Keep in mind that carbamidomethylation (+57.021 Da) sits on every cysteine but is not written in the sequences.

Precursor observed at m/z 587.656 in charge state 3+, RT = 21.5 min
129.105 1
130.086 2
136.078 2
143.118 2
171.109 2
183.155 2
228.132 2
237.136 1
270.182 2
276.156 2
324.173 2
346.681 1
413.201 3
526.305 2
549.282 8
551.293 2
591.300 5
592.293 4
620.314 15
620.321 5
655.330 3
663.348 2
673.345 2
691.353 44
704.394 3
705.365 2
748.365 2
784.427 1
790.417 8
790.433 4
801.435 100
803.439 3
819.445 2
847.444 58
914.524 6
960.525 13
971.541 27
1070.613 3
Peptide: HVSPAGAAVGIPLSDIEK
Confidence: 0.75
Other candidates: HVSPAGAAVGLPLSDLEK (confidence 0.20)
The I/L forms fit the peaks equally well.
Measured neutral mass: 1759.946 Da
Assignments (first sequence):
801.44 y7
847.44 b10
691.35 b8
971.54 y9
620.31 b7
960.53 b11
549.28 b6
790.42 b9
914.52 y8
591.30 y5
803.44 y17-H2O++
1070.61 y10
413.20 internal PLSD
704.39 y6
655.33 internal PLSDIE
130.09 y1-NH3
819.45 a10
276.16 y2
270.18 internal VGI
673.35 b8-H2O
237.14 b2

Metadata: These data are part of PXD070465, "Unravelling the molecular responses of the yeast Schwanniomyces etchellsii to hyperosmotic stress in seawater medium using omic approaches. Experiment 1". Sample details: organism: Schwanniomyces etchellsii; strain: CECT 11406; material: yeast cells. Proteins were digested with trypsin. Run on TripleTOF 6600+.